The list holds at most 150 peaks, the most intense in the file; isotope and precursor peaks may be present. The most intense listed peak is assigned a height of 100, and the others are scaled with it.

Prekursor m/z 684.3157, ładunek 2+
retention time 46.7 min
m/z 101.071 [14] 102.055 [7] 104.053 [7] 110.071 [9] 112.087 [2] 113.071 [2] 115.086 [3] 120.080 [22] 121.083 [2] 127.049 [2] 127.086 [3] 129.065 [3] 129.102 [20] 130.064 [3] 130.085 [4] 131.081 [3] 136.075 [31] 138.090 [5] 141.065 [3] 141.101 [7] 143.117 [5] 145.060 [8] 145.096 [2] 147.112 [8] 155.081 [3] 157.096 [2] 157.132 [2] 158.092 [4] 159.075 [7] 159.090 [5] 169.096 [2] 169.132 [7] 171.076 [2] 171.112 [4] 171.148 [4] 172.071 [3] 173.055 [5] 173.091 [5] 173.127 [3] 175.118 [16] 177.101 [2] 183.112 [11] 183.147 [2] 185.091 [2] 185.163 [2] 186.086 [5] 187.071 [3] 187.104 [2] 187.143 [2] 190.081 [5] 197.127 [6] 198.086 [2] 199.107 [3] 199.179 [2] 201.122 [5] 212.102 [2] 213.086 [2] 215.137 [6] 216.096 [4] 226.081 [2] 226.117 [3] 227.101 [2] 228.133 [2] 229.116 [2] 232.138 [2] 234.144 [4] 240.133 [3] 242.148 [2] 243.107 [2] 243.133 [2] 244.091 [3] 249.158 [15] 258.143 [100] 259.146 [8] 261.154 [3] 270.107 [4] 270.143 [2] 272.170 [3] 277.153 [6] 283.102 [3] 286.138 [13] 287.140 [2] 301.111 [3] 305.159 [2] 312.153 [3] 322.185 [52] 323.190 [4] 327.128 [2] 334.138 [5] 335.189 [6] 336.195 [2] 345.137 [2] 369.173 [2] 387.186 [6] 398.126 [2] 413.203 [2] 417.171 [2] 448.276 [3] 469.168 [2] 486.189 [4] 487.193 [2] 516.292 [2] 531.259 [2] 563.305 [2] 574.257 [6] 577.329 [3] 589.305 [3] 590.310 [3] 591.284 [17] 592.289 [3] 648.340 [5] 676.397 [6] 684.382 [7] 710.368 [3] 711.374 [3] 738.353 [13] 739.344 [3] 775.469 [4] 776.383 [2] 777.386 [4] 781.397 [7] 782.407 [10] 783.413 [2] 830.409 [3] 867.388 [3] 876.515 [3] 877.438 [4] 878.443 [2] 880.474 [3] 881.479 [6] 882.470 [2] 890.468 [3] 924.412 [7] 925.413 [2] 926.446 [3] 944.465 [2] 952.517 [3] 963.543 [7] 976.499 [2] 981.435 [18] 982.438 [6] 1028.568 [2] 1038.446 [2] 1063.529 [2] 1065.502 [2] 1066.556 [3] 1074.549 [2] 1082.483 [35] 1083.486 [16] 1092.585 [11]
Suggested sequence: [+57.0215]-DITGGEFPGDFR, 0.65; else D[+57.0215]ITGGEFPGDFR, 0.25
The doubt is over which residue is modified.
Peak annotations for the first candidate: 102.055 -> E immonium | 112.087 -> R-NH3 immonium | 120.080 -> F immonium | 121.083 -> F immonium 13C | 127.086 -> internal-PG-CO | 131.081 -> internal-TG-CO | 141.065 -> internal-TG-H2O | 145.060 -> a1 | 155.081 -> internal-PG | 158.092 -> y1-NH3 | 159.075 -> internal-TG | 173.055 -> b1 | 175.118 -> y1 | 187.071 -> internal-GE | 187.143 -> internal-IT-CO | 197.127 -> internal-IT-H2O | 198.086 -> internal-TGG-H2O | 215.137 -> internal-IT | 216.096 -> internal-TGG | 226.081 -> internal-GGE-H2O | 244.091 -> internal-GGE | 258.143 -> a2 | 259.146 -> a2 13C | 270.107 -> internal-PGD | 286.138 -> b2 | 287.140 -> b2 13C | 305.159 -> y2-NH3 | 322.185 -> y2 | 323.190 -> y2 13C | 334.138 -> internal-GEF | 345.137 -> internal-TGGE | 369.173 -> b3-H2O | 387.186 -> b3 | 417.171 -> internal-FPGD | 574.257 -> y5-NH3 | 591.284 -> y5 | 592.289 -> y5 13C | 738.353 -> y6 | 867.388 -> y7 | 924.412 -> y8 | 925.413 -> y8 13C | 981.435 -> y9 | 982.438 -> y9 13C | 1082.483 -> y10 | 1083.486 -> y10 13C

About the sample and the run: Sample source (organism): Phaeodactylum tricornutum. Recorded for this sample: material: cells. For digestion, trypsin was used. For these measurements the instrument was Q Exactive Plus.